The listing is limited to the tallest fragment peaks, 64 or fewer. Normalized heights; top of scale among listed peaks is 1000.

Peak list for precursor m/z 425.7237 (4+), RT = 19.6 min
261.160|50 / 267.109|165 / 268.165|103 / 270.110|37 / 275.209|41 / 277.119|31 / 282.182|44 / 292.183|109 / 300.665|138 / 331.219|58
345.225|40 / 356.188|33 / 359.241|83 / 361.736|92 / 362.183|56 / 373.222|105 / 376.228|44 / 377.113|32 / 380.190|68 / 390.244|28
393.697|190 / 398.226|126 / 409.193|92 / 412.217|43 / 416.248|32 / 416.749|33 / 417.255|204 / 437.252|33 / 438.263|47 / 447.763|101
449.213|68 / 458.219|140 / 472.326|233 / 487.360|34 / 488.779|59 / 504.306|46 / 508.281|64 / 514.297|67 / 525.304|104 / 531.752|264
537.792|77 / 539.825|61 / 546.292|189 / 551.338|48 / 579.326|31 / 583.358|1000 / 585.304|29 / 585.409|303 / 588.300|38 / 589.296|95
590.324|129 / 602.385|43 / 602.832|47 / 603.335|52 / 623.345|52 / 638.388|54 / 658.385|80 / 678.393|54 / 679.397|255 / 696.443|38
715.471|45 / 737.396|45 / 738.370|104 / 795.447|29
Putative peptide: DKPAILFEGEPGDRR [confident]
Mods: none | Molecular formula: C74H118N22O24 | Calculated monoisotopic mass: 1698.8689 Da | Mass error: -1.9 ppm | Intensity explained: 19% | Bond coverage: 7 of 14 | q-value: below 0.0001 | Observed mass: 1698.866 Da
Annotation: 300.67 is y5(2+); 331.22 is y2; 393.70 is y7(2+); 412.22 is b4; 449.21 is y8-H2O(2+); 458.22 is y8(2+); 508.28 is b5-NH3; 525.30 is b5; 531.75 is y9(2+); 588.30 is y10(2+); 638.39 is b6
Apparently also in the isolation window: GPIPLPTR/2 at m/z 425.76, with 268.17 is b3; 373.22 is y3; 583.36 is y5; 696.44 is y6

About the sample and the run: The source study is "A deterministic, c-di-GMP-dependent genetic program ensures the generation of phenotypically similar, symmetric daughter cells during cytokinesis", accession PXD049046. organism=Myxococcus xanthus. The sample: material: cells; treatment: biotin 100 µM and cephalexin 35 µg/ml; time: 4 h; medium: 1% CTT liquid medium; extract: streptavidin enrichment of biotinylated proteins, on-bead tryptic digest. enzyme=trypsin. Peptides were fragmented with HCD and the spectra were recorded on Orbitrap Exploris 480.